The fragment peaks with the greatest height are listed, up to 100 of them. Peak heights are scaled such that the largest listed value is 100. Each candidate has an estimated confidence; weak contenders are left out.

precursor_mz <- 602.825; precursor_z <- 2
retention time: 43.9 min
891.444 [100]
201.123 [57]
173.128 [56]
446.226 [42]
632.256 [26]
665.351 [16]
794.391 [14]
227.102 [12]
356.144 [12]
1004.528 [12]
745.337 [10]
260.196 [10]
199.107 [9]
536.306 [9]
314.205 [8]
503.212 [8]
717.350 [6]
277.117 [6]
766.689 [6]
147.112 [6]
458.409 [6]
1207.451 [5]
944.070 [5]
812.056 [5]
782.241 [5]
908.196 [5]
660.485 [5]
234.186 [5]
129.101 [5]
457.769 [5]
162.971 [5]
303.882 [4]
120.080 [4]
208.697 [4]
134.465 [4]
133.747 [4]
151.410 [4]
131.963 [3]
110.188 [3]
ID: SLIPEEFEIK
Probability: 0.99
PTMs: none
Formula: C56H89N11O18
Calculated mass: 1203.6387 Da
Matched intensity: 83%
Bonds covered: 7 of 9
Source protein: Aldehyde dehydrogenase (Fjoh_4869, A5FA99)
Position in protein: 2-11
Ion assignments: Imm-F 120.080 | y1-H2O 129.101 | y1 147.112 | a2 173.128 | int(PE-CO) 199.107 | b2 201.123 | int(PE) 227.102 | y2 260.196 | int(EF) 277.117 | b3 314.205 | int(PEE) 356.144 | y7 2+ 446.226 | int(PEEF) 503.212 | y4 536.306 | int(PEEFE) 632.256 | y5 665.351 | int(PEEFEI) 745.337 | y6 794.391 | y7 891.444 | y8 1004.528

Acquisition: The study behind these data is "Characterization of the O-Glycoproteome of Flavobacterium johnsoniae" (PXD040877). Sample: Flavobacterium johnsoniae UW101. Peptides were produced with trypsin as the protease. Data were collected on Orbitrap Fusion Lumos.